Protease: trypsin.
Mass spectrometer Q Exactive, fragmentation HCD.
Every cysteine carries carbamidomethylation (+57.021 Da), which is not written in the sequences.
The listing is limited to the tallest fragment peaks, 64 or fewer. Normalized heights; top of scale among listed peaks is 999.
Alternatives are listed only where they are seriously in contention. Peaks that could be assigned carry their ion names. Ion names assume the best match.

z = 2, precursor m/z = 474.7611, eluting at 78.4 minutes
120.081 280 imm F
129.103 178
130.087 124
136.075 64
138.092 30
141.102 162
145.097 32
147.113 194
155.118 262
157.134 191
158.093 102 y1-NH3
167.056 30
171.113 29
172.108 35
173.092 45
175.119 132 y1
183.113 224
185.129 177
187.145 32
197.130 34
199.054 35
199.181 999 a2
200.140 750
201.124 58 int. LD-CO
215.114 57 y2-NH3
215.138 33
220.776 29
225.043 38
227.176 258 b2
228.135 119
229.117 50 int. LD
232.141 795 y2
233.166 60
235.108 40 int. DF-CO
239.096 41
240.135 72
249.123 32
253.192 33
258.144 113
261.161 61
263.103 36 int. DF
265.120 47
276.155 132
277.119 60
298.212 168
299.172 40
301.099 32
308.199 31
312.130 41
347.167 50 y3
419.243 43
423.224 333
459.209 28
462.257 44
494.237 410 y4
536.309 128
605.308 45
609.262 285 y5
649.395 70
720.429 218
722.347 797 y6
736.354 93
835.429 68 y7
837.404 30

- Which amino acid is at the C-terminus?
  R = arginine.

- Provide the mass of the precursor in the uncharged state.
  947.508 Da [(m/z − 1.00728) × 2].

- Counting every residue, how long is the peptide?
  Number of residues: 8.

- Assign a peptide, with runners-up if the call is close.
  LILDFDGR
How sure: 99%
Also possible: none in contention

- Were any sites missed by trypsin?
  No missed cleavages.